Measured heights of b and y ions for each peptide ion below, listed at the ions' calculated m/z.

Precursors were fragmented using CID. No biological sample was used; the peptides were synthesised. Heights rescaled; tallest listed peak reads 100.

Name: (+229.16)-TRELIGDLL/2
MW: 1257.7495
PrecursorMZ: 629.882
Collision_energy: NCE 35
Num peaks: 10
365.226 2 b4^2
421.768 4 b5^2
450.279 2 b6^2
464.777 1 y8^2
487.319 1 b2
507.793 100 b7^2
564.335 24 b8^2
729.446 1 b4
842.530 2 b5
1014.578 3 b7

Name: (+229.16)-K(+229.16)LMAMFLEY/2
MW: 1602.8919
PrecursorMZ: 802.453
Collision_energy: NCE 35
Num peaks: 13
451.799 4 b4^2
517.319 16 b5^2
587.428 3 b1
590.853 19 b6^2
647.395 45 b7^2
700.512 3 b2
702.317 1 y5
711.916 100 b8^2
831.553 2 b3
902.590 3 b4
1033.630 5 b5
1180.699 3 b6
1293.783 4 b7

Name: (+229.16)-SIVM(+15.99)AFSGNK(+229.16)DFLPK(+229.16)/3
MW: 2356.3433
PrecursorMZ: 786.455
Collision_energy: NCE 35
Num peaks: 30
317.202 13 b1
376.276 12 y1
430.286 22 b2
473.328 100 y2
529.355 22 b3
586.413 12 y3
603.387 10 y6^2
660.408 5 y7^2
676.390 7 b4
688.919 21 y8^2
732.435 32 y9^2
733.481 67 y4
747.427 7 b5
755.429 18 b10^2
805.969 17 y10^2
812.942 72 b11^2
841.488 25 y11^2
848.508 11 y5
886.476 12 b12^2
894.496 6 b6
915.005 11 y12^2
943.018 64 b13^2
964.539 21 y13^2
981.528 4 b7
991.545 4 b14^2
1021.081 9 y14^2
1038.549 1 b8
1152.592 2 b9
1376.830 1 y8
1885.029 2 b13

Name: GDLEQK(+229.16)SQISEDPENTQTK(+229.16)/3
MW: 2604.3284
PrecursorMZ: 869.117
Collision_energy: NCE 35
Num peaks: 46
286.140 2 b3
353.718 3 y4^2
376.276 29 y1
415.182 6 b4
450.753 2 b6^2
477.323 61 y2
494.269 7 b7^2
523.788 55 y7^2
543.241 4 b5
558.298 17 b8^2
581.301 18 y8^2
605.382 54 y3
614.840 94 b9^2
645.822 7 y9^2
658.356 22 b10^2
689.338 28 y10^2
706.430 56 y4
722.878 25 b11^2
745.880 27 y11^2
780.391 99 b12^2
809.910 11 y12^2
820.473 53 y5
828.918 11 b13^2
853.426 15 y13^2
893.439 17 b14^2
900.499 27 b6
949.515 6 y6
950.460 53 b15^2
987.531 13 b7
1000.984 45 b16^2
1032.055 18 y14^2
1046.568 100 y7
1065.013 33 b17^2
1096.084 8 y15^2
1115.589 47 b8
1160.605 2 y16^2
1161.595 46 y8
1217.147 4 y17^2
1228.673 27 b9
1274.661 2 y18^2
1290.637 10 y9
1315.706 9 b10
1377.670 27 y10
1444.748 9 b11
1490.754 8 y11
1559.775 37 b12

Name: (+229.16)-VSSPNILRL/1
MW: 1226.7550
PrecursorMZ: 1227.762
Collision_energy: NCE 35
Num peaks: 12
401.287 2 y3
416.271 9 b2
503.303 22 b3
514.371 4 y4
628.414 1 y5
714.398 32 b5
725.467 25 y6
812.499 16 y7
827.482 57 b6
899.531 7 y8
940.567 56 b7
1096.668 100 b8

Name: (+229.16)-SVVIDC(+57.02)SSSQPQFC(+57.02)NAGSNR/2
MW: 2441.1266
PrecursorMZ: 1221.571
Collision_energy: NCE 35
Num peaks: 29
416.271 12 b2
433.215 4 y4
504.252 3 y5
515.339 26 b3
618.295 3 y6
628.423 20 b4
743.450 60 b5
778.326 13 y7
903.481 12 b6
907.863 2 y16^2
925.394 15 y8
990.513 5 b7
1053.453 3 y9
1063.473 4 y19^2
1077.545 6 b8
1150.506 100 y10
1164.577 10 b9
1278.564 9 y11
1292.635 45 b10
1365.596 9 y12
1452.628 8 y13
1517.747 5 b12
1539.661 13 y14
1664.815 6 b13
1699.691 50 y15
1814.718 16 y16
1824.846 1 b14
1927.802 12 y17
1938.889 2 b15

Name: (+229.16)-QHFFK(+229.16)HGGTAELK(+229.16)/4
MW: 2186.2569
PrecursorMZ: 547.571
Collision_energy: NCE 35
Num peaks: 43
245.184 2 y2^2
248.147 8 b2^2
321.682 8 b3^2
345.223 3 y4^2
347.868 1 y8^3
358.229 4 b1
376.276 61 y1
382.899 8 b5^3
395.216 4 b4^2
395.747 3 y5^2
424.258 5 y6^2
428.585 32 b6^3
447.592 28 b7^3
452.769 4 y7^2
466.600 25 b8^3
466.954 13 y9^3
489.360 56 y2
495.288 31 b2
500.282 33 b9^3
515.977 12 y10^3
521.298 14 y8^2
523.961 40 b10^3
564.999 11 y11^3
566.975 100 b11^3
573.845 24 b5^2
604.670 39 b12^3
610.686 6 y12^3
618.402 37 y3
642.356 50 b3
670.885 16 b7^2
689.440 20 y4
699.396 15 b8^2
749.920 4 b9^2
773.461 11 y10^2
785.438 6 b10^2
789.424 3 b4
790.487 8 y5
847.509 10 y6
849.959 13 b11^2
904.530 10 y7
906.501 2 b12^2
915.525 1 y12^2
1041.589 1 y8